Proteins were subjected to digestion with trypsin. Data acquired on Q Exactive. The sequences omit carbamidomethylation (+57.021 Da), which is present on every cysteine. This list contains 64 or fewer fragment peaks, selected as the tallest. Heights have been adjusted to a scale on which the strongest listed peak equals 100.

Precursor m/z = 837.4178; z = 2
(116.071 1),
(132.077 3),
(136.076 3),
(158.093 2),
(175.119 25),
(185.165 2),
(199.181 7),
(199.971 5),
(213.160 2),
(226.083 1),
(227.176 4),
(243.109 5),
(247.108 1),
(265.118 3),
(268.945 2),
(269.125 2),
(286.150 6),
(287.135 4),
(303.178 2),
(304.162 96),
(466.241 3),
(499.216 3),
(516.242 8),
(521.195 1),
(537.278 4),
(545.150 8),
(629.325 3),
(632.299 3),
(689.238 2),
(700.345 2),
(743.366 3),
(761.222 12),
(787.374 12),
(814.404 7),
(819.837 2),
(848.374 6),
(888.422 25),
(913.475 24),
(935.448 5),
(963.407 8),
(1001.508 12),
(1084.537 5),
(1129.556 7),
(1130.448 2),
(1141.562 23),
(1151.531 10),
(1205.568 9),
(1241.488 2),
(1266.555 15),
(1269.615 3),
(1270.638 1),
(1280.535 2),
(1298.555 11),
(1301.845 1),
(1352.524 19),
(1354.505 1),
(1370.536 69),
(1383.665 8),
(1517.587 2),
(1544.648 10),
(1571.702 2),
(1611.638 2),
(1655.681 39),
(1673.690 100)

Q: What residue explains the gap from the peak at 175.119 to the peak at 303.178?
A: The gap is 128.059, which matches glutamine (Q), residue mass 128.059.

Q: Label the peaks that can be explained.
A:
ion	m/z
imm(Y)	136.076
y_1-NH3	158.093
y_1	175.119
a_2	199.181
b_2	227.176
y_2-NH3	286.150
y_2	303.178
y_3	466.241
y_4	537.278
y_5	700.345
y_6	787.374
y_7	888.422
y_8	1001.508
y_9-CH4SO	1084.537
y_10-CH4SO	1141.562
y_10	1205.568
y_12-CH4SO	1383.665

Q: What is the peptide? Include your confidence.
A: LINQGM[Oxidation]ITSYAYQR, very high

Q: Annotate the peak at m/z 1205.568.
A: What appears at m/z 1205.568 is y_10, namely the last 10 residues (GMITSYAYQR), charge 1+.

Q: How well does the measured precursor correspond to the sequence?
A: Error -1.9 ppm vs. calculated m/z 837.4194.

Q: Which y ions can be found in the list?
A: y1, y2, y3, y4, y5, y6, y7, y8 and y10.